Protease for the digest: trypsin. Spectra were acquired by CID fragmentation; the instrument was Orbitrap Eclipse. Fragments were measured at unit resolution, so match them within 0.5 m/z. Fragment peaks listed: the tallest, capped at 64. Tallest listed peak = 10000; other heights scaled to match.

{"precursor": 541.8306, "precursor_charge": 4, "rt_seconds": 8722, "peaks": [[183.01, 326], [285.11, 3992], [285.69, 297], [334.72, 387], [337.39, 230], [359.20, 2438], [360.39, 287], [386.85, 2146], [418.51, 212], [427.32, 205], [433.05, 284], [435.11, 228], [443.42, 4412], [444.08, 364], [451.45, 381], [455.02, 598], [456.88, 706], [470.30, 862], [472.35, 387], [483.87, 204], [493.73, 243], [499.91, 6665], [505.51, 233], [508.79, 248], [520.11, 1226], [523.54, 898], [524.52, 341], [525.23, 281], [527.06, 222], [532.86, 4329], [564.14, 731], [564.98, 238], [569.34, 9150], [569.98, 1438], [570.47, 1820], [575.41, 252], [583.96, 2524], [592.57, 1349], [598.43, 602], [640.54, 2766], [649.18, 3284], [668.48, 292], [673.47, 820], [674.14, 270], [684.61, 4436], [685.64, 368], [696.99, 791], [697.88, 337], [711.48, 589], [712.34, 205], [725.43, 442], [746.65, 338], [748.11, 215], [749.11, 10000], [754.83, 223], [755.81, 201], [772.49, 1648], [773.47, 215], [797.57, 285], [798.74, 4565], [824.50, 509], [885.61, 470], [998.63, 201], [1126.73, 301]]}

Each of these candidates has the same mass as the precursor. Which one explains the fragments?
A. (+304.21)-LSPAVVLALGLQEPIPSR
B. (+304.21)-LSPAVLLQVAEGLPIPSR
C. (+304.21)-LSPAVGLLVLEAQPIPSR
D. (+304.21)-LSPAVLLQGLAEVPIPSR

Option: D; peptide: (+304.21)-LSPAVLLQGLAEVPIPSR. Totals of matched b and y ions: 11 for A, 18 for B, 11 for C and 20 for D.

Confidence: very high
Peak annotations: y3 at 359.20, y4 at 472.35, y5 at 569.34, y5++ at 285.11, y6 at 668.48, y7 at 797.57, y10++ at 520.11, y11++ at 583.96, y12++ at 640.54, y13++ at 696.99, y14++ at 746.65, b2 at 505.51, b4 at 673.47, b5 at 772.49, b5++ at 386.85, b6 at 885.61, b6++ at 443.42, b7 at 998.63, b8 at 1126.73, b9++ at 592.57, b10++ at 649.18, b11++ at 684.61, b12++ at 749.11, b13++ at 798.74, y3 13C at 360.39, b5 13C at 773.47